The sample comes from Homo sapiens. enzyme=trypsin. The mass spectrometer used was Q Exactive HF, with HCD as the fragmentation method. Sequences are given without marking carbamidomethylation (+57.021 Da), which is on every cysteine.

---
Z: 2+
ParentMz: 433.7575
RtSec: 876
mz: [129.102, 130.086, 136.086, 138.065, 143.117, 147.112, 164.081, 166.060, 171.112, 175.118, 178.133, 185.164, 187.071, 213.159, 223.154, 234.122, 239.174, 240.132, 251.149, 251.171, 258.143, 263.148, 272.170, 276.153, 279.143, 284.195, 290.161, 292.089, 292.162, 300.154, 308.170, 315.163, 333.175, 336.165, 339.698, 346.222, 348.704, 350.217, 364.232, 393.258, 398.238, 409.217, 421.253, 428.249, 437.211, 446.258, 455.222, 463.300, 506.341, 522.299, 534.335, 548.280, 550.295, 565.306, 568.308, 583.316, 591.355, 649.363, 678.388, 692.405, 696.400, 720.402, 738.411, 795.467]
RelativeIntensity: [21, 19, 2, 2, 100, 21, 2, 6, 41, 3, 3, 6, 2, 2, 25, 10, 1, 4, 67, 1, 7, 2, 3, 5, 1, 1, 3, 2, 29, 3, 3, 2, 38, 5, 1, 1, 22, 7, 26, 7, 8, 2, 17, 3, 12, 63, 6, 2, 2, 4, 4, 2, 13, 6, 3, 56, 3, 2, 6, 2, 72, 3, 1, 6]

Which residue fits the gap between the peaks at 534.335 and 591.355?
The spacing of 57.020 matches glycine (G), whose residue mass is 57.021.

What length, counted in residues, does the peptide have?
8 residues.

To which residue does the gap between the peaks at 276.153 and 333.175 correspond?
The interval measures 57.022 and matches glycine (G), residue mass 57.021.

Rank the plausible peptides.
AVLHIGEK (confidence 99%)

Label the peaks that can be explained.
y1	147.112
y2	276.153
y3	333.175
y4	446.258
y5	583.316
y5^2+	292.162
y6	696.400
y6^2+	348.704
y7	795.467
y7^2+	398.238
b2	171.112
b3	284.195
b4	421.253
b5	534.335
b6	591.355
b7	720.402
y1-H2O	129.102
y1-NH3	130.086
y2-H2O	258.143
y3-H2O	315.163
y4-H2O	428.249
y5-H2O	565.306
y6-H2O	678.388
y6-H2O^2+	339.698
a2	143.117
a4	393.258
a5	506.341
a7	692.405
internal-VL-CO	185.164
internal-GE	187.071
internal-VL	213.159
internal-LH-CO	223.154
internal-LH	251.149
internal-IGE	300.154
internal-HIG	308.170
internal-VLH	350.217
internal-LHI	364.232
internal-HIGE	437.211
internal-VLHI	463.300